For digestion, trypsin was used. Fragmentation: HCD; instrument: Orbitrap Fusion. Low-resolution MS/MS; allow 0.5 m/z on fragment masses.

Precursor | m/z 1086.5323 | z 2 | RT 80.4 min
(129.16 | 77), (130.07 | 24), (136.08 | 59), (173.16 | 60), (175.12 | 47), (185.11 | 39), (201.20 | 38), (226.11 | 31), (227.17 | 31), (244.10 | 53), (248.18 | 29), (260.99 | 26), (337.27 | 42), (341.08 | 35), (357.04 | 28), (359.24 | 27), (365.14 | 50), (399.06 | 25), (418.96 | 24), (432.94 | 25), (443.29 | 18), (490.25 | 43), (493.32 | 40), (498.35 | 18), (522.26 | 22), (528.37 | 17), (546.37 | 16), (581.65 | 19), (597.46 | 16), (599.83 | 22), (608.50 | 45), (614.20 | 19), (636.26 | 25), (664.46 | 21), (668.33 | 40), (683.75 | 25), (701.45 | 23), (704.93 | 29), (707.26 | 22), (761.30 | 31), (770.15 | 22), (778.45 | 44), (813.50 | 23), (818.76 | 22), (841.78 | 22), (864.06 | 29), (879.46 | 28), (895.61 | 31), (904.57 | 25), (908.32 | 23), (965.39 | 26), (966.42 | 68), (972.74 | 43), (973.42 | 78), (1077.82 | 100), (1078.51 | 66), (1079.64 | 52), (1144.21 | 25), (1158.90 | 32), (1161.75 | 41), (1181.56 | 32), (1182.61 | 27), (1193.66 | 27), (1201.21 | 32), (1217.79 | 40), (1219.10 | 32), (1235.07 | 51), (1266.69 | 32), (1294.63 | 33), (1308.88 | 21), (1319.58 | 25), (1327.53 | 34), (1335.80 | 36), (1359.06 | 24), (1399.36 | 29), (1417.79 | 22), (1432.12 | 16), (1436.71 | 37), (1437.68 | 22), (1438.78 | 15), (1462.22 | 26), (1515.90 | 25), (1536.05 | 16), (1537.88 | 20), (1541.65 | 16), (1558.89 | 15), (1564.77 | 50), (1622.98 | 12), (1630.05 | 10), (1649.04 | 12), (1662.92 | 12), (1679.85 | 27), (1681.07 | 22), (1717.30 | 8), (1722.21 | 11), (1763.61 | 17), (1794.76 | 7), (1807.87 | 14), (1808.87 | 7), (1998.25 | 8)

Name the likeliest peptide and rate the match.
VGAHQDGAGNWLSTAANFLSR
P(correct): 99%

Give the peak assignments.
m/z 175.12: y1
m/z 522.26: y4
m/z 636.26: y5
m/z 707.26: y6
m/z 778.45: y7
m/z 879.46: y8
m/z 966.42: y9
m/z 1079.64: y10
m/z 1436.71: y13
m/z 1564.77: y15
m/z 1679.85: y16
m/z 1807.87: y17
m/z 904.57: y17^2+
m/z 973.42: y18^2+
m/z 365.14: b4
m/z 493.32: b5
m/z 244.10: y2-18
m/z 129.16: a2
m/z 1077.82: prec-18^2+
m/z 1078.51: prec-17^2+
m/z 1437.68: y13 isotope
m/z 1808.87: y17 isotope

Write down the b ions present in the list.
b4 and b5.

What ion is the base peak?
Ion: prec-18^2+. m/z: 1077.82. Corresponds to the whole peptide after loss of water.

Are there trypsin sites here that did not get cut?
It has none.